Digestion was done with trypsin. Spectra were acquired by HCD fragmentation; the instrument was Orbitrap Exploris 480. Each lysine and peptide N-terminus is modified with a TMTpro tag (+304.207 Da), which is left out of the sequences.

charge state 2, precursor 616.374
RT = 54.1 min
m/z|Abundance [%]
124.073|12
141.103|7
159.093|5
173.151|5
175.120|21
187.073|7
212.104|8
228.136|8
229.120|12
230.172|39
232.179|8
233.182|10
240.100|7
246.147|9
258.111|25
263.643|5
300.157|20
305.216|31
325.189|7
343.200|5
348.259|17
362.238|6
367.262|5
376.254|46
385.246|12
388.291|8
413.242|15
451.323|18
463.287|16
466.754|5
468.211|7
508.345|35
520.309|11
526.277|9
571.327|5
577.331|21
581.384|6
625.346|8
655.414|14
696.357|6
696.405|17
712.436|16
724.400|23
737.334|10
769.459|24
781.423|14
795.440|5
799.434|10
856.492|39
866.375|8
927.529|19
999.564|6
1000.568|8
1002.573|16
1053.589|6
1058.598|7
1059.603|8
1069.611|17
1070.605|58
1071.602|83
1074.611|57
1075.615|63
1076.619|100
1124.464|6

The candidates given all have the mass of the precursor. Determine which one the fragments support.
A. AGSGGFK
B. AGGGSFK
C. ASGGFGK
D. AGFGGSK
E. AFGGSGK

Choose C, ASGGFGK. Matched b and y ions: 8 for A, 4 for B, 12 for C, 4 for D and 6 for E.

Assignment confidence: very strong, 99%
Peak labels: 376.254 = b1 | 856.492 = y6 | 508.345 = y2 | 305.216 = whole tag | 769.459 = y5 | 724.400 = b5 | 577.331 = b4 | 451.323 = y1 | 348.259 = a1 | 696.405 = a5 | 712.436 = y4 | 463.287 = b2 | 781.423 = b6 | 655.414 = y3 | 520.309 = b3